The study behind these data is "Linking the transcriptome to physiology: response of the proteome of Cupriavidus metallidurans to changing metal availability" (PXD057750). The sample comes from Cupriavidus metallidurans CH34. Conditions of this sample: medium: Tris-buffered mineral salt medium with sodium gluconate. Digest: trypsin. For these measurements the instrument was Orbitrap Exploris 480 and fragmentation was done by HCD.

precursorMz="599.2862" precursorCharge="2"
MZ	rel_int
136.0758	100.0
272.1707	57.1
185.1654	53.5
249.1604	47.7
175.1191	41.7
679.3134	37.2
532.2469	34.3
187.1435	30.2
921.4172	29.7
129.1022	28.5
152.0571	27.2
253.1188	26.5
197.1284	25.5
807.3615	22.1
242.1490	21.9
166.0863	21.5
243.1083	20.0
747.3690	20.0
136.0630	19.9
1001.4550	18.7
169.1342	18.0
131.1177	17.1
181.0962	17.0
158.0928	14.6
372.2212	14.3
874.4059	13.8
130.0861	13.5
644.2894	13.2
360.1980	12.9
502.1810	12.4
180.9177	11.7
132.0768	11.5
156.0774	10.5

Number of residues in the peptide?
Residue count: 10.

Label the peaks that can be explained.
175.12 -> y1 +R, 360.20 -> y3 +NA, 532.25 -> y5 +GD, 679.31 -> y6 +F, 921.42 -> y8 +NQ, 158.09 -> y1-NH3, 249.16 -> a2, 136.08 -> imm Y

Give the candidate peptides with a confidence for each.
YLNQFGDNAR, confident

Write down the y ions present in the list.
y1, y3, y5, y6 and y8.

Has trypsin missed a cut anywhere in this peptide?
There are none.